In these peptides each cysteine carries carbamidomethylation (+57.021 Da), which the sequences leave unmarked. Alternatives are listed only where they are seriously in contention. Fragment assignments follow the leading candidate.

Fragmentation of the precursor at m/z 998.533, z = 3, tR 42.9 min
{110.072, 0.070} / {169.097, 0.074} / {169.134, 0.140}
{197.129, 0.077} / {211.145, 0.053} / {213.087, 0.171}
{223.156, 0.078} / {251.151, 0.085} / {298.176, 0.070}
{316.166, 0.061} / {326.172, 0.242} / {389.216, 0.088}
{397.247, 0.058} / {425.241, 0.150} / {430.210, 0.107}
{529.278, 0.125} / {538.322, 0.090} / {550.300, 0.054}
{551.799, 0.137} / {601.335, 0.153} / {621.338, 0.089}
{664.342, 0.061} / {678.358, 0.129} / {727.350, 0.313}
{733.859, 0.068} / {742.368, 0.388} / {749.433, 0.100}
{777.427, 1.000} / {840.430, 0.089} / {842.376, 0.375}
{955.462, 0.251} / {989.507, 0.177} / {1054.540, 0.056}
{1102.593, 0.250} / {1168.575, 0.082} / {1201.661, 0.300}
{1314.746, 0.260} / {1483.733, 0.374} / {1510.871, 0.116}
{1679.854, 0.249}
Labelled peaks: y4 at 389.216, y8 at 727.350, y9 at 842.376, y10 at 955.462, y11 at 1054.540, y12 at 1168.575, y15 at 1483.733, y15²⁺ at 742.368, y17 at 1679.854, y17²⁺ at 840.430, b2 at 251.151, b5 at 550.300, b6 at 621.338, b7 at 678.358, b8 at 777.427, b10 at 989.507, b11 at 1102.593, b11²⁺ at 551.799, b12 at 1201.661, b12²⁺ at 601.335, b13 at 1314.746, b15 at 1510.871, y15-NH3²⁺ at 733.859, a2 at 223.156, a8 at 749.433, int. PA at 169.097, int. VP-CO at 169.134, int. VP at 197.129, int. LP at 211.145, int. PD at 213.087, int. PAF at 316.166, int. PDL at 326.172, int. VPDL at 425.241, int. PAFN at 430.210, int. PAFNV at 529.278, int. PDLVL at 538.322, imm(H) at 110.072
Proposed peptides:
1. HIADLAGVPDLVLPVPAFNVIN[Deamidated]GGSHAGNK: 0.99
Mods: deamidation on N22
Elemental formula: C135H213N37O40
Calculated mass: 2992.5771 Da
Explained intensity: 97%
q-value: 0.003
Observed mass: 2992.577 Da
Residues the ladder does not order: H1-I2, A3-L5, P9-D10, P14-V15, P16-F18, G23-H26, A27-K30

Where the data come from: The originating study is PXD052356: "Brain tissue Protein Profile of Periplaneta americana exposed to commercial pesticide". Sample: Periplaneta americana. Conditions of this sample: material: brain tissue; treatment: commercial pesticide (Laxman Rekha). Digest: trypsin. MS2 spectra: HCD, acquired on Q Exactive.